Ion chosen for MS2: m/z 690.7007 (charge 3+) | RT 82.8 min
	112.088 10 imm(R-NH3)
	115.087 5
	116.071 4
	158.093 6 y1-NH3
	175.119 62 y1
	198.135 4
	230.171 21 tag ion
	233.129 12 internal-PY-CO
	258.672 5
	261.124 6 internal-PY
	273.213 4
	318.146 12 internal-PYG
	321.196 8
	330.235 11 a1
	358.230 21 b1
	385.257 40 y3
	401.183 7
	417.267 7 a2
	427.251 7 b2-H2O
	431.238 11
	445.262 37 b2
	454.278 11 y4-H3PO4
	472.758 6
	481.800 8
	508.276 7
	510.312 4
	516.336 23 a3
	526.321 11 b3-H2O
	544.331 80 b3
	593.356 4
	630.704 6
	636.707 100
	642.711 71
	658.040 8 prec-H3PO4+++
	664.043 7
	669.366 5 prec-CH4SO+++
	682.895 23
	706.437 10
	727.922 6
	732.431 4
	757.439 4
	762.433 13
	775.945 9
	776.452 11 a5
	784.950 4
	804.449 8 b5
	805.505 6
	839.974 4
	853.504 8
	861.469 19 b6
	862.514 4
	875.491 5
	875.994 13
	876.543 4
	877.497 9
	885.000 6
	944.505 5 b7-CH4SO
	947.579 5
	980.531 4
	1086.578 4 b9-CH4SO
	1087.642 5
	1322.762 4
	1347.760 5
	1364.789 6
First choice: (+229.16)-QSVPYGM(+15.99)AAVIRS(+79.97)PLR (confidence 0.99)
Theoretical neutral mass: 2069.0696 Da; Share of listed intensity explained: 51%; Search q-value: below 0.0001; Protein match: Junctophilin-3 (Jph3, Q9ET77); Protein positions: 146-161; Order not fixed by the main ion series: P4-Y5, M7-S13, P14-L15

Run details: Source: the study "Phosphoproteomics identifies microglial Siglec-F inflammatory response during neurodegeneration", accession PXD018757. The sample was sourced from Mus musculus. Experimental condition: method: TMT labelled, phosphopeptide enrichment, LC-MS/MS. Enzyme: trypsin. Peptides were fragmented with HCD.